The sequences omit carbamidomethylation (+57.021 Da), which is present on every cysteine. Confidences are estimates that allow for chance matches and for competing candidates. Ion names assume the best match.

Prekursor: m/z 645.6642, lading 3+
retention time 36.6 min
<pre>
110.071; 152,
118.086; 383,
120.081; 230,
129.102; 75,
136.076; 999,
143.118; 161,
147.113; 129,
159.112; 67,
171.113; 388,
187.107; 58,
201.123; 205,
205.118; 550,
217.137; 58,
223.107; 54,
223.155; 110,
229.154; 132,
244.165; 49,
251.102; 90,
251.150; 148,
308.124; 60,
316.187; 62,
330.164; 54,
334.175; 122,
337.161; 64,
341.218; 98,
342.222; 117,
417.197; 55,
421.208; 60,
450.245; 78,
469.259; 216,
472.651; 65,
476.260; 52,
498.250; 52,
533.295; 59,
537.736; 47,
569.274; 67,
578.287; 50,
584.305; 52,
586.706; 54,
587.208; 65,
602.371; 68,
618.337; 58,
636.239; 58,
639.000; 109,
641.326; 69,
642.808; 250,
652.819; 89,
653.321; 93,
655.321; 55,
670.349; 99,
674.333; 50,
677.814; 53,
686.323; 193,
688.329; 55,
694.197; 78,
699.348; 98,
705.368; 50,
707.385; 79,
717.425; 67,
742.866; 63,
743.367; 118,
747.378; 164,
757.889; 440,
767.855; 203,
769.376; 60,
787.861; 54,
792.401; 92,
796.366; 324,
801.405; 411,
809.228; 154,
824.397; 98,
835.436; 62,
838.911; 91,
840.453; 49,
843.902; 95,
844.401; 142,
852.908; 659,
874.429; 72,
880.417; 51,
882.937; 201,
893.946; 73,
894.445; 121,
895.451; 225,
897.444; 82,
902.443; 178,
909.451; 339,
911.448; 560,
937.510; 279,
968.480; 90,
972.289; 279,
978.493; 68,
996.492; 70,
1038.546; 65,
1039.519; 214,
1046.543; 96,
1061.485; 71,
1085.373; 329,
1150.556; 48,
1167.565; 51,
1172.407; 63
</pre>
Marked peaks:
mz,ion
118.09,y1 +V
584.31,y5
641.33,y6 +G
897.44,y8 +QQ
968.48,y9 +A
1039.52,y10 +A
1167.57,y11 +Q
652.82,y12²⁺ +H
757.89,y14²⁺ +PL
801.41,y15²⁺ +S
882.94,y16²⁺ +Y
911.45,y17²⁺ +G
171.11,b2 +LG
334.18,b3 +Y
421.21,b4 +S
1038.55,b10
852.91,b16²⁺
909.45,b17²⁺ +I
880.42,y8-NH3
1150.56,y11-NH3
792.40,y15-H2O²⁺
874.43,y16-NH3²⁺
902.44,y17-H2O²⁺
843.90,b16-H2O²⁺
844.40,b16-NH3²⁺
143.12,a2
223.11,int. YS-CO
223.16,int. LH-CO
251.10,int. YS
251.15,int. LH
308.12,int. GYS
330.16,int. TDI
337.16,int. HQA
450.25,int. LHQA
476.26,int. PLHQ
618.34,int. PLHQAA
110.07,H immonium
136.08,Y immonium
653.32,y12²⁺ M+1
Interpretation: LGYSPLHQAAQQGHTDIV
Certainty: firm
Modified residues: none
Elemental formula: C85H131N25O27
Protein's organism: Homo sapiens
Measured neutral mass: 1933.971 Da

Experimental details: The sample originates from Homo sapiens. Sample conditions: clinical group: histologically normal; time: adult; material: lung; extract: basic reversed-phase peptide fractionation; method: basic reversed-phase fractionation, LTQ Orbitrap Velos; fraction: 21. These are HCD spectra.